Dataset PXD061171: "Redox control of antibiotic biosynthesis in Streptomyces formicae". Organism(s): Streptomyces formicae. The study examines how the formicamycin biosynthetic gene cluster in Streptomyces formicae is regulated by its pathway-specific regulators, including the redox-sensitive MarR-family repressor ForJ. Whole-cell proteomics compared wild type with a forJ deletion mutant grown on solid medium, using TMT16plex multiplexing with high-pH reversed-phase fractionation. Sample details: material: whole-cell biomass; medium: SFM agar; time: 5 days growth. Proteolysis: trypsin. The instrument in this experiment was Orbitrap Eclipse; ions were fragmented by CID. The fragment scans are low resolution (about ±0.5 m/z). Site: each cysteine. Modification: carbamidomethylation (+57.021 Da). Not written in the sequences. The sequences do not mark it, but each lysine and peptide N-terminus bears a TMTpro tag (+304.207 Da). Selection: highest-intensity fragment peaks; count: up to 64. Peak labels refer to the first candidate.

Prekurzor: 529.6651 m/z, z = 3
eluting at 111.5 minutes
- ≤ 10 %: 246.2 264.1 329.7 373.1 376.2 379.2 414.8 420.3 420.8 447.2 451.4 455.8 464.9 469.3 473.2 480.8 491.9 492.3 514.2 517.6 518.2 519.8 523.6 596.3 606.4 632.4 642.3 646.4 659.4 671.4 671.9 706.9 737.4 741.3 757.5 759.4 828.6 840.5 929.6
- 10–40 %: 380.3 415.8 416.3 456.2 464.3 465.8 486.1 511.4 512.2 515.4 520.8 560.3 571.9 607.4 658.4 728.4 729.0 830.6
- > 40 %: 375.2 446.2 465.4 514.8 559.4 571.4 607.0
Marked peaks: 246.2: y2, 329.7: y6^2, 375.2: y3, 376.2: y3 M+1, 379.2: y7^2, 380.3: b4^2, 414.8: y8^2, 415.8: b5^2, 446.2: y4, 447.2: y4 M+1, 456.2: b6-18^2, 465.4: b6^2, 514.8: b7^2, 559.4: y5, 560.3: y5 M+1, 571.4: b8^2, 607.0: b9^2, 646.4: b3, 658.4: y6, 659.4: y6 M+1, 671.4: b10^2, 706.9: b11^2, 757.5: y7, 828.6: y8, 830.6: b5, 929.6: b6
Candidate: LDLIAVVIAEAR
Conf.: secure
Alternative assignments: none
Theoretical neutral mass: 1585.9728 Da
Intensity explained: 62%
Bond coverage: 9 of 11
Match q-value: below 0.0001
From protein: Multi-component regulatory system-11 (KY5_1132c, A0A291Q312)
Taxon: Streptomyces formicae
Order not shown by the fragments: L1-L3